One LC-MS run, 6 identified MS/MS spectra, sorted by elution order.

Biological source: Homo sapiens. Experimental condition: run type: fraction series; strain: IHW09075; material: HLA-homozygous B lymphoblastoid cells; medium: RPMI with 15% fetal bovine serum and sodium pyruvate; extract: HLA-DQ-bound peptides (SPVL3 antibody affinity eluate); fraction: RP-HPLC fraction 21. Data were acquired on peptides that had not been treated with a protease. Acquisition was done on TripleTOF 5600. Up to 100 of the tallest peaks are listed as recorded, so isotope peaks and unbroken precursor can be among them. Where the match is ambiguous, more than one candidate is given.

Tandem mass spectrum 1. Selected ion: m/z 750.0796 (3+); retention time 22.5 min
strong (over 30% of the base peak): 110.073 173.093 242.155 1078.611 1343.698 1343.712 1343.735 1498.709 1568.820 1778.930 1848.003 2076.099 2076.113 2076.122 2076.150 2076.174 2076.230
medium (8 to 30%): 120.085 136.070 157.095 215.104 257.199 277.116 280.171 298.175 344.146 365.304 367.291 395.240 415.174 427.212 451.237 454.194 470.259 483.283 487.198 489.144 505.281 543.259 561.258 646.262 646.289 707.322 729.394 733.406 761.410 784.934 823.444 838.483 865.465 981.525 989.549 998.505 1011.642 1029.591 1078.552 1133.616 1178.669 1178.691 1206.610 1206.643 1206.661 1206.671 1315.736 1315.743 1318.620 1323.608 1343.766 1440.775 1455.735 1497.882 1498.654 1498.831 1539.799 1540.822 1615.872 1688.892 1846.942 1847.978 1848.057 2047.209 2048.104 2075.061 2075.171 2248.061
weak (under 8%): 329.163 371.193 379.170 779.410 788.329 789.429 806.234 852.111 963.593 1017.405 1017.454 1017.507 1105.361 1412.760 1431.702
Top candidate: LPSPRLPTTDGAHPQPISPIPG [high]
Mass error: +7.0 ppm; Backbone bonds with an ion: 10 of 21
Peak labels:
ion	m/z
Imm-H	110.073
y2	173.093
b3-H2O	280.171
b3	298.175
b4	395.240
y5	470.259
b15^2	784.934
b9	963.593
b20-H2O^2	1029.591
b21-NH3^2	1078.552
b10	1078.611
a12	1178.669
b12	1206.643
b13	1343.712
a14	1412.760
b14	1440.775
a15	1540.822
b15	1568.820
b17	1778.930
b18-H2O	1847.978
b20	2076.122

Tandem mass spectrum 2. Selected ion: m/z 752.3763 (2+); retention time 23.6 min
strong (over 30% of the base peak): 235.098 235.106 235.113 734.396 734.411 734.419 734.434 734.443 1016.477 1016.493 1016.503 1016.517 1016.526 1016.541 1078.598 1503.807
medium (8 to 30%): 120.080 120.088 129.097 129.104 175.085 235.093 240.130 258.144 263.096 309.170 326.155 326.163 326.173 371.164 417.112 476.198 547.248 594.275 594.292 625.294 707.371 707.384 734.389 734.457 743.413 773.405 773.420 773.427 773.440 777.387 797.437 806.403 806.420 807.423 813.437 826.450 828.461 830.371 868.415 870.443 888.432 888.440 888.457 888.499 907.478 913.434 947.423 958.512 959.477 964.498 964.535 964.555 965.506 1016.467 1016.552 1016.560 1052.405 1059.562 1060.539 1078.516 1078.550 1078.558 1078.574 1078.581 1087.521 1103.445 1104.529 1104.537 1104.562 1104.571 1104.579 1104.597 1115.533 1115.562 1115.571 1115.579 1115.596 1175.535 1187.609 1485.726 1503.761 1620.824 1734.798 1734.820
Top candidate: VGTMVGADILAGRED [high]
Mass error: -1.2 ppm; Backbone bonds with an ion: 8 of 14
Peak labels:
ion	m/z
a2	129.104
b3-H2O	240.130
b3	258.144
y4	476.198
y5	547.248
y7	773.420
y8-H2O	870.443
y8	888.440
y9	959.477
y10	1016.503
y11	1115.571
parent	1503.761

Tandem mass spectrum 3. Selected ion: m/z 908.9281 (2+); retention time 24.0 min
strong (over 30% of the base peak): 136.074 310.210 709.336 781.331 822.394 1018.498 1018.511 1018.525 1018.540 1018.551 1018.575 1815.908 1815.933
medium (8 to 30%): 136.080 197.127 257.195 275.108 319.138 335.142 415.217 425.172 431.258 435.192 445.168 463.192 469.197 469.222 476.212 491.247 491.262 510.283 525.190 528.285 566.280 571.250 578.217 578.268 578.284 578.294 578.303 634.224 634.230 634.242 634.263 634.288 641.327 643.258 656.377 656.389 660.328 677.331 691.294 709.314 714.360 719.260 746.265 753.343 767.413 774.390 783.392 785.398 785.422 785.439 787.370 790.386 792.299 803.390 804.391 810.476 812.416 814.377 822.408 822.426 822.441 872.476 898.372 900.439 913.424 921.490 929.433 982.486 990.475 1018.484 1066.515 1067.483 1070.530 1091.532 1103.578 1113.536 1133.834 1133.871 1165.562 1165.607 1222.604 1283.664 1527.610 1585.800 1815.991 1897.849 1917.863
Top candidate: ETSYNGFPVIMSKESQ [very high]
Mass error: +3.7 ppm; Backbone bonds with an ion: 8 of 15
Peak labels:
ion	m/z
Imm-Y	136.074
b4-H2O	463.192
y4	491.247
b5-NH3	578.217
y5	578.284
b6-H2O	634.242
y12-NH3^2	660.328
y6-H2O	691.294
y6	709.314
b7-H2O	781.331
b14-H2O^2	783.392
y14-NH3^2	785.398
y7-H2O	804.391
y7	822.408
parent-NH3^2	900.439
y8	921.490
y9	1018.525
b10-NH3	1091.532
y10	1165.607
y11	1222.604

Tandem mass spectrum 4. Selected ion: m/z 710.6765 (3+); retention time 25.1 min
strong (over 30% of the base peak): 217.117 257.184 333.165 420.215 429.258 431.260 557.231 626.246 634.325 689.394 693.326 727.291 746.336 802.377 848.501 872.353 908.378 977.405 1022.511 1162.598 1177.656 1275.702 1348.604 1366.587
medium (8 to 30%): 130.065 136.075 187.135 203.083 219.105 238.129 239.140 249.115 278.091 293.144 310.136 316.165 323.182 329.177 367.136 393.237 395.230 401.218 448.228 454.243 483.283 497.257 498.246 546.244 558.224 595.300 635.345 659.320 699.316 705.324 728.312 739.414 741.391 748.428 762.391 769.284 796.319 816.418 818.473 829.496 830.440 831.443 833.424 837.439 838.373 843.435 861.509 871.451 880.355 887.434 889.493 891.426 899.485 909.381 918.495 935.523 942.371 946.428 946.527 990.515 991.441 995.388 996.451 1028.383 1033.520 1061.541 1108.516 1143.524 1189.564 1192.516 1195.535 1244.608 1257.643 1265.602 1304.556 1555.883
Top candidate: [-17.0265]-QDSKDSTYSLSSTLTLSKAD [high]
Mass error: +3.0 ppm; Backbone bonds with an ion: 9 of 19
Peak labels:
ion	m/z
Imm-Y	136.075
y3-NH3	316.165
y3	333.165
y4	420.215
b10-NH3^2	546.244
b5	557.231
b6-H2O	626.246
y6	634.325
b7-H2O	727.291
b7-NH3	728.312
y8-H2O	830.440
y8-H2O isotope	831.443
y8	848.501
b8	908.378
b8 isotope	909.381
y9-NH3	918.495
y9	935.523
b9-H2O	977.405
b19-NH3^2	990.515
b9	995.388
y10	1022.511
b10	1108.516
b11	1195.535
b13-NH3	1366.587

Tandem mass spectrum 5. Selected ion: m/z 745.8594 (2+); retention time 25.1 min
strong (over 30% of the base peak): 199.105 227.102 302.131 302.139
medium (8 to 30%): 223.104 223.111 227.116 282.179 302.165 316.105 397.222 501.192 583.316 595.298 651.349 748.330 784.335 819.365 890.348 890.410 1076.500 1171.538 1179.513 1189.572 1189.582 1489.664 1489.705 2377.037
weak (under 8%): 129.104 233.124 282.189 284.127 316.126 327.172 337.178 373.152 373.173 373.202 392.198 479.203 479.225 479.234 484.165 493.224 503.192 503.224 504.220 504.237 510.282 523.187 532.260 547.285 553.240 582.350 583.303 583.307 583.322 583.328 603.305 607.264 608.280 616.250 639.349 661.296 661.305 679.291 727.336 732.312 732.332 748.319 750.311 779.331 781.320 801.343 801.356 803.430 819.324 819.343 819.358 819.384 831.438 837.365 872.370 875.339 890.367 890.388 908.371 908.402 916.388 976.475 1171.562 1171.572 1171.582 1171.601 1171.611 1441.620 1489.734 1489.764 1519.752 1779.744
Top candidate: SYLDEAASAPAIPEG [very high]
Mass error: +7.1 ppm; Backbone bonds with an ion: 8 of 14
Peak labels:
ion	m/z
a2	223.111
internal-PAI	282.179
y3-H2O	284.127
y3	302.131
y4-H2O	397.222
b4	479.203
y6	583.307
b5	608.280
b6-H2O	661.296
b6	679.291
b7-H2O	732.312
b7	750.311
b8-H2O	819.358
b8	837.365
b9-H2O	890.388
b9	908.402
b11	1076.500
b12-H2O	1171.562
b12	1189.572

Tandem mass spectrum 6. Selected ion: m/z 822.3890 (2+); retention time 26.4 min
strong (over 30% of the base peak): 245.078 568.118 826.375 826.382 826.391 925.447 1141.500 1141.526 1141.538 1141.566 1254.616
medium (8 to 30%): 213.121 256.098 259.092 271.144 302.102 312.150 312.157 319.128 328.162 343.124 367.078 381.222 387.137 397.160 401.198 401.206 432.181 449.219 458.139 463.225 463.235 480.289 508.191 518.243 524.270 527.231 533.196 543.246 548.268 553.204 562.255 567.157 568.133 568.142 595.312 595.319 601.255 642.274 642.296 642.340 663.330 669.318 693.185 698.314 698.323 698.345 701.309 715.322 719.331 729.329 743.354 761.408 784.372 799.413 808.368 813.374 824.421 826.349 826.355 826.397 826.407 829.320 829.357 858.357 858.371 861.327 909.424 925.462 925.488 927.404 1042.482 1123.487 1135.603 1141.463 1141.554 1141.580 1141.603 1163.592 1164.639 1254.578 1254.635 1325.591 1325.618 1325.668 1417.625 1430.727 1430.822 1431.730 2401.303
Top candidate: VPSPVDCQVTDLAGNE [very high]
Mass error: +7.7 ppm; Backbone bonds with an ion: 9 of 15
Peak labels:
ion	m/z
y2-NH3	245.078
y3-NH3	302.102
internal-PVD	312.157
y3	319.128
b4	381.222
internal-TDLA	401.206
b5	480.289
b6	595.312
y6-NH3	601.255
internal-PVDCQV	642.296
b7	698.314
y7-H2O	701.309
y7	719.331
b8-H2O	808.368
parent-H2O^2	813.374
b8	826.375
b9	925.447
b11-H2O	1123.487
b11	1141.526
b12	1254.616
b13	1325.618